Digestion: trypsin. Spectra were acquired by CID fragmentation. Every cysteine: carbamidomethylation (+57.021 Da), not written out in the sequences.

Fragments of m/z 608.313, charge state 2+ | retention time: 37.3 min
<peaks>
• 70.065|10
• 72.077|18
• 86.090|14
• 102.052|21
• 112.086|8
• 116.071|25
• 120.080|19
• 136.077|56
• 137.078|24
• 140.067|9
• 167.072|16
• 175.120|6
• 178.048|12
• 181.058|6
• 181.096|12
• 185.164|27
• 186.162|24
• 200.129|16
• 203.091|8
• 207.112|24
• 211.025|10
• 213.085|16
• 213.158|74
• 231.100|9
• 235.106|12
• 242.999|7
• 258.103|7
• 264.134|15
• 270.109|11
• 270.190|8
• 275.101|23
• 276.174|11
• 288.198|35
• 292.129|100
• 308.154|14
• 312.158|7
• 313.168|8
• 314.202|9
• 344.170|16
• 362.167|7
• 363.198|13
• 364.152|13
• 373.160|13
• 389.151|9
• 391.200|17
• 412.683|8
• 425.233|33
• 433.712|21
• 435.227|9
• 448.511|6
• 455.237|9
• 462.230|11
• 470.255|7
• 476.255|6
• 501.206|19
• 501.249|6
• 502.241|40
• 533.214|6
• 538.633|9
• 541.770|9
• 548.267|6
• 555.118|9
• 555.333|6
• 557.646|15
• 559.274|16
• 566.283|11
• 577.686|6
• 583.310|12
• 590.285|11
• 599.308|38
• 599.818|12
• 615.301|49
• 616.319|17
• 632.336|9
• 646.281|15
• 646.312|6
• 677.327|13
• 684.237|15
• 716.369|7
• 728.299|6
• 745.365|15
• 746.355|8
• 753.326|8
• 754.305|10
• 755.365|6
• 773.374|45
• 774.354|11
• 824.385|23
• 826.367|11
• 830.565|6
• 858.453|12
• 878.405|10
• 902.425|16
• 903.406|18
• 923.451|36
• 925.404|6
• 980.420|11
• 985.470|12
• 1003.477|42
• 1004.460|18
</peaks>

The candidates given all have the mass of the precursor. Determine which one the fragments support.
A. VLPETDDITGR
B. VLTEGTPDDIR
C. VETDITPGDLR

Choose B, VLTEGTPDDIR.

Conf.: 99%
Peak assignments: immonium P 70.07; immonium V 72.08; immonium R-NH3 112.09; y1 175.12; a2 185.16; b2 213.16; y2-H2O 270.19; y2 288.20; y5^2 308.15; b3 314.20; b4-H2O 425.23; y9^2 502.24; b6-H2O 583.31; precursor-H2O^2 599.31; y5 615.30; y6 716.37; y7-H2O 755.37; y7 773.37; y8 902.43; y9-H2O 985.47; y9 1003.48